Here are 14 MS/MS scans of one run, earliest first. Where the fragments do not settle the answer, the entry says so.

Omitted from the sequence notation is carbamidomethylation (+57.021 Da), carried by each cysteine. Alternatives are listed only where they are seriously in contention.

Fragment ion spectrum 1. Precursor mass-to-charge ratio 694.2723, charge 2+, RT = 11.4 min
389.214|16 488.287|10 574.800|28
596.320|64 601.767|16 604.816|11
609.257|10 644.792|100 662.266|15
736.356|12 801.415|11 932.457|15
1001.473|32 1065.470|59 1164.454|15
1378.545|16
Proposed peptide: SHS[+79.9663]METM[+15.9949]VGGQK (80%)
Peak identities:
389.21  y(4)
488.29  y(5)
601.77  y(11)-H3PO4 2+
736.36  y(7)
801.42  y(8)-CH4SO
932.46  y(9)-CH4SO
1065.47  y(10)-H3PO4

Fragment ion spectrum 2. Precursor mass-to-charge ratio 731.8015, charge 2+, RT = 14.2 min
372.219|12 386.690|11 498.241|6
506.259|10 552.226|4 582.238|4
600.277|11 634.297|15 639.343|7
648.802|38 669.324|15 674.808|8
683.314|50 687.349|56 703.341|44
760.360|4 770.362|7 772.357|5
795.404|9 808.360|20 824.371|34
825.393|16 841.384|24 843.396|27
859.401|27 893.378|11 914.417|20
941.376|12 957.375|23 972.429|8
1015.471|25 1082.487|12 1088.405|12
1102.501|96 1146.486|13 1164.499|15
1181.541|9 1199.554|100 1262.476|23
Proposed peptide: VTSSM[+15.9949]SS[+79.9663]PSMQPK (60%); else VTSSMS[+79.9663]SPSM[+15.9949]QPK (15%); else VTSSM[+15.9949]S[+79.9663]SPSMQPK (10%)
The peaks do not settle the modification site.
Peak identities under the best match:
372.22  y(3)
687.35  y(6)
843.40  y(8)-H3PO4
941.38  y(8)
1088.41  y(9)
1164.50  y(11)-H3PO4
1262.48  y(11)

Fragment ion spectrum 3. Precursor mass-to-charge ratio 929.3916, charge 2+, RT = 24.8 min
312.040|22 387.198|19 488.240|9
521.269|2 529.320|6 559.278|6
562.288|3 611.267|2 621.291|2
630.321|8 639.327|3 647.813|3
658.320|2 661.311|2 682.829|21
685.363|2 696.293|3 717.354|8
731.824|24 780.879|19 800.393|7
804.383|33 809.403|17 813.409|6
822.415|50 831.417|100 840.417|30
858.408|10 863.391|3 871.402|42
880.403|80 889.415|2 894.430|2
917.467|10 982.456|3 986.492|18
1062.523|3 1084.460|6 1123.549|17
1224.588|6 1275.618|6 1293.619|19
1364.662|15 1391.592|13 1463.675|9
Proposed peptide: TPVAS[+79.9663]THS[+79.9663]ISSAATPDR (85%); else TPVAST[+79.9663]HS[+79.9663]ISSAATPDR (5%)
The peaks do not settle the modification site.
Order taken from the database: T1-T6, P15-R17
Peak identities under the best match:
387.20  y(3)
488.24  y(4)
559.28  y(5)
562.29  y(11)-H3PO4 2+
611.27  y(11) 2+
630.32  y(6)
696.29  y(13)-H3PO4 2+
717.35  y(7)
731.82  y(14)-H3PO4 2+
804.38  y(8)
880.40  prec-H3PO4 2+
917.47  y(9)
986.49  y(10)-H3PO4
1084.46  y(10)
1123.55  y(11)-H3PO4
1224.59  y(12)-H3PO4
1391.59  y(13)-H3PO4

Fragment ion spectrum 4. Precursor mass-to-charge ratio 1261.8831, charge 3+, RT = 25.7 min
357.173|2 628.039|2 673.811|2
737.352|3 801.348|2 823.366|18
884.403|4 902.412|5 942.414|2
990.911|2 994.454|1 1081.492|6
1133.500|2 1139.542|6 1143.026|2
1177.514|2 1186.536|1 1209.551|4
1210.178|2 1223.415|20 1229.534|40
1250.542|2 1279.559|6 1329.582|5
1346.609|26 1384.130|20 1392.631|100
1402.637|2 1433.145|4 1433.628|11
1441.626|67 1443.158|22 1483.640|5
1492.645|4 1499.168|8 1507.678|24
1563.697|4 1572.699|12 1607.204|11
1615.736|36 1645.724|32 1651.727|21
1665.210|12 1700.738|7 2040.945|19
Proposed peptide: VGVEASEETPQTSSSSARPGT[+79.9663]PSDHQSQEASQFER (80%)
Peak identities:
673.81  y(11) 2+
737.35  y(6)
823.37  y(14) 2+
884.40  b(9)-H2O
902.41  b(9)
990.91  y(17) 2+
994.45  y(8)
1081.49  y(9)
1209.55  y(10)
1329.58  y(11)-NH3
1346.61  y(11)
1392.63  y(26)-H3PO4 2+
1402.64  b(14)
1441.63  y(26) 2+
1443.16  y(27)-H3PO4 2+
1483.64  y(27)-NH3 2+
1507.68  y(28)-H3PO4 2+
1645.72  y(14)
2040.95  b(21)-H3PO4

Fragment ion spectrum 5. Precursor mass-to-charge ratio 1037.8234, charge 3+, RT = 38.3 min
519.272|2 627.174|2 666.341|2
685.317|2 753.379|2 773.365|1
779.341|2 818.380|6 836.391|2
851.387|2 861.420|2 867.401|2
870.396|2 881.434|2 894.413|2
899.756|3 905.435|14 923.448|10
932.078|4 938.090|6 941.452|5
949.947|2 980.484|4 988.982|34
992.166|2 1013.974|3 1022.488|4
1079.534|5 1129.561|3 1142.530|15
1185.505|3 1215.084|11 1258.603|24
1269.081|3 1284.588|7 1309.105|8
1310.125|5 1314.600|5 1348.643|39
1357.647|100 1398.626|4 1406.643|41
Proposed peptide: VTVPTSGNTIES[+79.9663]PLHENISNSTSFKDEK (85%)
Order taken from the database: V1-V3, P4-S12, P13-L14, H15-I18, S19-N20, S21-T22, K25-K28
Peak identities:
519.27  y(4)
666.34  y(5)
753.38  y(6)
818.38  y(14) 2+
923.45  y(16) 2+
938.09  y(25) 3+
941.45  y(8)
1022.49  y(18)-H3PO4 2+
1142.53  y(10)
1215.08  y(22)-H3PO4 2+
1258.60  y(23)-H3PO4 2+
1309.11  y(24)-H3PO4 2+
1357.65  y(25)-H3PO4 2+
1406.64  y(25) 2+

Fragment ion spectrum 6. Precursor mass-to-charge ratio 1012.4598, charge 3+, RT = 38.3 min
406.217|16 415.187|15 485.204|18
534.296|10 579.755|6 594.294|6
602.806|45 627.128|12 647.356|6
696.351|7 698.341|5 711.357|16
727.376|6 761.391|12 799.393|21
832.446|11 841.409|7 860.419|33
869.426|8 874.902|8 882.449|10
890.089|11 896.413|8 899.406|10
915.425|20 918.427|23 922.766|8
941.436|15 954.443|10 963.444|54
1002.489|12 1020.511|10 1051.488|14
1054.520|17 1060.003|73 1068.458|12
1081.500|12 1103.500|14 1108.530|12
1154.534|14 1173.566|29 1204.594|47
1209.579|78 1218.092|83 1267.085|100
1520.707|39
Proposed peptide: NVDSSPETSPSVSPMPHSSS[+79.9663]IANLQTASK (40%); else NVDSSPETSPSVSPMPHSS[+79.9663]SIANLQTASK (20%); else NVDSSPETSPSVSPMPHS[+79.9663]SSIANLQTASK (15%); else NVDSSPETSPSVSPMPHSSSIANLQTAS[+79.9663]K (10%)
The peaks do not settle the modification site.
Peak identities under the best match:
485.20  b(5)-H2O
534.30  y(5)
832.45  y(8)
869.43  y(17)-H3PO4 2+
874.90  y(16) 2+
918.43  y(17) 2+
1051.49  y(20)-NH3 2+
1054.52  y(21)-H3PO4 2+
1060.00  y(20) 2+
1103.50  y(21) 2+
1218.09  y(24)-H3PO4 2+
1267.09  y(24) 2+
1520.71  y(14)

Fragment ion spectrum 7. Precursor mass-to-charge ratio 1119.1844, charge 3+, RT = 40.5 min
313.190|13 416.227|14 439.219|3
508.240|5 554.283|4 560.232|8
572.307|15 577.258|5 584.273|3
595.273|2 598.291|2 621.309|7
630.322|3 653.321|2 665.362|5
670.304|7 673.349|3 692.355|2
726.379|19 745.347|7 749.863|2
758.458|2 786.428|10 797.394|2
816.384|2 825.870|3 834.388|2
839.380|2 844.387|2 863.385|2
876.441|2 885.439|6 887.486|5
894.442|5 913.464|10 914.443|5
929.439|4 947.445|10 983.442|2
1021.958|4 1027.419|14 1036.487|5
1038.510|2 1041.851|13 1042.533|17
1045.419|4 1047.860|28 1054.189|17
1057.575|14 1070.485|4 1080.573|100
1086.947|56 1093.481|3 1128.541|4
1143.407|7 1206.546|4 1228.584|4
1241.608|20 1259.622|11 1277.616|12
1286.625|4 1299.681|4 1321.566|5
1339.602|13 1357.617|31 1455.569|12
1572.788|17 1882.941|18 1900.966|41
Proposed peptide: KATDGVTLTGINQTGDQSLPSKPS[+79.9663]SVSS[+79.9663]YEK (35%); else KATDGVTLTGINQTGDQSLPSKPSS[+79.9663]VSS[+79.9663]YEK (30%); else KATDGVTLTGINQTGDQSLPSKPS[+79.9663]SVS[+79.9663]SYEK (5%); else KATDGVTLTGINQTGDQSLPSKPSS[+79.9663]VS[+79.9663]SYEK (5%)
The peaks do not settle the modification site.
Peak identities under the best match:
313.19  internal PSK
439.22  y(3)
508.24  y(4)-H3PO4
554.28  b(6)-H2O
572.31  b(6)
595.27  y(5)-H3PO4
673.35  b(7)
692.36  b(14)-NH3 2+
786.43  b(8)
885.44  b(18)-H2O 2+
887.49  b(9)
894.44  b(18) 2+
1045.42  y(9)-H3PO4
1057.58  b(11)
1143.41  y(9)
1206.55  y(21) 2+
1299.68  b(13)
1357.62  y(12)-H3PO4
1455.57  y(12)
1572.79  b(16)
1882.94  b(19)-H2O
1900.97  b(19)

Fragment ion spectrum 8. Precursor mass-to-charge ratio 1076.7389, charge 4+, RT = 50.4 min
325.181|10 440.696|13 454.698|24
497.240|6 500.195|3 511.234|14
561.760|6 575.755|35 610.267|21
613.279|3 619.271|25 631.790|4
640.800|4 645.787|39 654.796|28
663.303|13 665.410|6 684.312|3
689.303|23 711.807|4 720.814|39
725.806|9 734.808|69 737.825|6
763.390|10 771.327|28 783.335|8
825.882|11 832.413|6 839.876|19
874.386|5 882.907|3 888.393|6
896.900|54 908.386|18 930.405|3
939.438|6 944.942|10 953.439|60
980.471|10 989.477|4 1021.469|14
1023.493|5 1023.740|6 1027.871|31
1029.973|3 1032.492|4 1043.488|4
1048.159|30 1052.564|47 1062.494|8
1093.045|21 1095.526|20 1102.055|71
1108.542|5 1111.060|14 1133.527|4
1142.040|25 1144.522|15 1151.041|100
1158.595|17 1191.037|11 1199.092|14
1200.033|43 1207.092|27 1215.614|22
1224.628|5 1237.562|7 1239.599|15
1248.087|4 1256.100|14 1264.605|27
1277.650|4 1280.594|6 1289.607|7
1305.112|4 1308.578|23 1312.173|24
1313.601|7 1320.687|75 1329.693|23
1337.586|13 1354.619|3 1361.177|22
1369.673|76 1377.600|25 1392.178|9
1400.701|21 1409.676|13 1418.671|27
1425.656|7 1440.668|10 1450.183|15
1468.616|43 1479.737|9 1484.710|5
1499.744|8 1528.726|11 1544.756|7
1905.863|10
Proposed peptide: DREGPTDHLESACPLNLPLQNNHTAADMYLS[+79.9663]PVRS[+79.9663]PK (80%); else DREGPTDHLESACPLNLPLQNNHTAADMY[+79.9663]LSPVRS[+79.9663]PK (20%)
The peaks do not settle the modification site.
Peak identities under the best match:
454.70  b(8) 2+
511.23  b(9) 2+
575.76  b(10) 2+
610.27  b(11)-H2O 2+
619.27  b(11) 2+
645.79  b(12)-H2O 2+
654.80  b(12) 2+
665.41  y(6)-H3PO4
725.81  b(13)-H2O 2+
734.81  b(13) 2+
763.39  y(6)
771.33  b(7)
783.34  b(14) 2+
832.41  y(7)-H3PO4
839.88  b(15) 2+
888.39  b(16)-NH3 2+
896.90  b(16) 2+
908.39  b(8)
944.94  b(17)-NH3 2+
953.44  b(17) 2+
1021.47  b(9)
1108.54  y(9)-H3PO4
1151.04  y(20)-H3PO4 2+
1191.04  y(20)-H2O 2+
1200.03  y(20) 2+
1237.56  b(11)
1239.60  y(10)-H3PO4
1264.61  y(22)-H3PO4 2+
1280.59  a(12)
1305.11  b(23) 2+
1308.58  b(12)
1313.60  y(22) 2+
1337.59  y(10)
1354.62  y(11)-H3PO4
1369.67  y(24)-H3PO4 2+
1409.68  y(24)-H2O 2+
1418.67  y(24) 2+
1425.66  y(12)-H3PO4
1468.62  b(13)
1528.73  y(27)-H3PO4 2+
1905.86  b(17)

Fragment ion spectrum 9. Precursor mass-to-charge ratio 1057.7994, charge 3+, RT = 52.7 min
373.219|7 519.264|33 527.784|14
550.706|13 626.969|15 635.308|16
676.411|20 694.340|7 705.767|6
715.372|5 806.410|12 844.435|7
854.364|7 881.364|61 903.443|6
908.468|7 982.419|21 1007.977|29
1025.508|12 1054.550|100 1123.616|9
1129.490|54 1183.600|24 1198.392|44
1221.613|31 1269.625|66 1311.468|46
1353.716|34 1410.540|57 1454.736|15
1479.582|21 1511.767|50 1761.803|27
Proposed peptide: [+42.0106]-AARDS[+79.9663]DSEEDLVSYGTGLEPLEEGERPK (50%); else [+42.0106]-AARDSDS[+79.9663]EEDLVSYGTGLEPLEEGERPK (40%)
The peaks do not settle the modification site.
Peak identities under the best match:
519.26  y(9)-NH3 2+
527.78  y(9) 2+
550.71  b(10)-H3PO4 2+
705.77  b(12) 2+
715.37  y(6)
1054.55  y(9)
1183.60  y(10)
1198.39  b(10)
1311.47  b(11)
1353.72  y(12)
1410.54  b(12)
1454.74  y(13)
1479.58  b(13)-H2O
1511.77  y(14)

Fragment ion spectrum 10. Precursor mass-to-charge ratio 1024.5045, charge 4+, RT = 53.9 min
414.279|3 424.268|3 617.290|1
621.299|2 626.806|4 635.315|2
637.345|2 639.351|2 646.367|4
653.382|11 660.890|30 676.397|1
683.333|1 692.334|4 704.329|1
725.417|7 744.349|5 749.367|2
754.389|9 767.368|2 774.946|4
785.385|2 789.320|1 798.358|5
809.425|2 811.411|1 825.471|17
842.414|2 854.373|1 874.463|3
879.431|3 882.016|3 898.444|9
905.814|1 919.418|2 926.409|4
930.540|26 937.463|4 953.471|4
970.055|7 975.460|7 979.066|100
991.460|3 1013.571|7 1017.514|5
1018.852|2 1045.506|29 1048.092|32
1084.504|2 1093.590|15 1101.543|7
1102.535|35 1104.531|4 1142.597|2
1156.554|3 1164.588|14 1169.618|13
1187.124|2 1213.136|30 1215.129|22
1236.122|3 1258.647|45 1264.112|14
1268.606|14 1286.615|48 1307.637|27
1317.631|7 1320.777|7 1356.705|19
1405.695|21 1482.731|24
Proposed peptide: RGPLSQNGSFGPSPVSGGECS[+79.9663]PPLTVEPPVRPLSATLNR (90%)
Order taken from the database: R1-L4, S5-Q6, N7-G11, P12-S13, P14-V15, G17-S21, P28-R39
Peak identities:
424.27  b(4)
639.35  b(6)
660.89  y(12) 2+
683.33  b(14)-NH3 2+
725.42  y(13) 2+
774.95  y(14) 2+
825.47  y(15) 2+
879.43  b(9)-H2O
882.02  y(16) 2+
930.54  y(17) 2+
937.46  y(26) 3+
970.06  y(18)-H2O 2+
979.07  y(18) 2+
1013.57  y(19)-H3PO4 2+
1084.50  b(11)-NH3
1093.59  y(20)-H3PO4 2+
1101.54  b(11)
1215.13  y(23)-H3PO4 2+
1258.65  y(24)-H3PO4 2+
1264.11  y(23) 2+
1268.61  b(13)-NH3
1307.64  y(24) 2+
1320.78  y(12)
1356.71  y(26)-H3PO4 2+
1405.70  y(26) 2+

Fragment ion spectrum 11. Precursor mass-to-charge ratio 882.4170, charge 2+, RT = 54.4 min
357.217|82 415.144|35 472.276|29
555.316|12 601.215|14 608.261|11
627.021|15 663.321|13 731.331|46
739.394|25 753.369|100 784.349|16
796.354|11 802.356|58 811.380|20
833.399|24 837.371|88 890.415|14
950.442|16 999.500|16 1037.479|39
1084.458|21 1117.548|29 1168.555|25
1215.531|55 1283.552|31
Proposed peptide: AAAGPLDMSLPST[+79.9663]PDIK (85%); else AAAGPLDMSLPS[+79.9663]TPDIK (15%)
The peaks do not settle the modification site.
Order taken from the database: A3-L6, P11-T13, P14-K17
Peak identities under the best match:
357.22  y(3)-H2O
472.28  y(4)
555.32  y(5)-H3PO4
739.39  y(7)-H3PO4
796.35  b(9)-H2O
802.36  y(15)-H2O 2+
811.38  y(15) 2+
837.37  y(7)
950.44  y(8)
1037.48  y(9)
1168.56  y(10)
1283.55  y(11)

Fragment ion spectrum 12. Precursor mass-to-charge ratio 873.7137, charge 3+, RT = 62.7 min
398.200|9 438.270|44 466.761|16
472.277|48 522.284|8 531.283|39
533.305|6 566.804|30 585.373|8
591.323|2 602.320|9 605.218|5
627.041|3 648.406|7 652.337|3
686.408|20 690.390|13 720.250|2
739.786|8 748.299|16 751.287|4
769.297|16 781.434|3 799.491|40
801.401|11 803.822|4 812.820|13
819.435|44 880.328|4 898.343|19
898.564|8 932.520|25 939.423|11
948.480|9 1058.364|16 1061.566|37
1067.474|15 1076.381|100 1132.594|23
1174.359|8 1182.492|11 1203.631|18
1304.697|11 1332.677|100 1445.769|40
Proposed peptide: RFLSSVELEAAELPGSDDLS[+79.9663]DEC (80%); else RFLSSVELEAAELPGS[+79.9663]DDLSDEC (20%)
The peaks do not settle the modification site.
Peak identities under the best match:
466.76  b(8) 2+
522.28  b(9)-H2O 2+
531.28  b(9) 2+
566.80  b(10) 2+
591.32  b(5)
602.32  b(11) 2+
605.22  y(5)-H3PO4
690.39  b(6)
720.25  y(6)-H3PO4
819.44  b(7)
932.52  b(8)
1061.57  b(9)
1076.38  y(10)-H3PO4
1132.59  b(10)
1174.36  y(10)
1203.63  b(11)
1332.68  b(12)
1445.77  b(13)

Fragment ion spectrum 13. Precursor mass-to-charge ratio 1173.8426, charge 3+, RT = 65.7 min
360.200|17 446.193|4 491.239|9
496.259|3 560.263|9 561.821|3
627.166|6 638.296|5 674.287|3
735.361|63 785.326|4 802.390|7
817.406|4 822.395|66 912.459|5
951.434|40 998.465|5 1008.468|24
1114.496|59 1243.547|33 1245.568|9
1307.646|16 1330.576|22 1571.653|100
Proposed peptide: EKPSFIDLETFNAGSDVGS[+79.9663]DSEYESPFMGGAR (80%); else EKPSFIDLETFNAGS[+79.9663]DVGSDSEYESPFMGGAR (5%)
The peaks do not settle the modification site.
Peak identities under the best match:
360.20  y(4)
491.24  y(5)
638.30  y(6)
735.36  y(7)
817.41  b(7)
822.40  y(8)
951.43  y(9)
1114.50  y(10)
1243.55  y(11)
1307.65  b(11)
1330.58  y(12)
1571.65  y(15)-H3PO4

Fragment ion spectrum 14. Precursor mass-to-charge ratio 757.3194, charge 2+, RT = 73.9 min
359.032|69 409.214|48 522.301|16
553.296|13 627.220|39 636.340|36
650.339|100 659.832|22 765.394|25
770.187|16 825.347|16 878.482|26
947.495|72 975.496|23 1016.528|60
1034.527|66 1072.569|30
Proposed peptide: S[+79.9663]LTSS[+79.9663]LENIFSR (85%); else SLT[+79.9663]SS[+79.9663]LENIFSR (10%)
The peaks do not settle the modification site.
Order taken from the database: S1-S5, F10-R12
Peak identities under the best match:
409.21  y(3)
522.30  y(4)
636.34  y(5)
765.39  y(6)
878.48  y(7)
947.50  y(8)-H3PO4
1034.53  y(9)-H3PO4

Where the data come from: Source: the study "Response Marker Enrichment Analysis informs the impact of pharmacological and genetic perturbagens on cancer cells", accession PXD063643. The sample originates from Homo sapiens. Sample details: strain: P31/FUJ; material: acute myeloid leukaemia cell line cells; health: acute myeloid leukaemia; treatment: cytarabine; dose: 2 µM; time: 2 h; extract: phosphopeptide enrichment (TiO2). The protease here was trypsin. Data acquired on Q Exactive.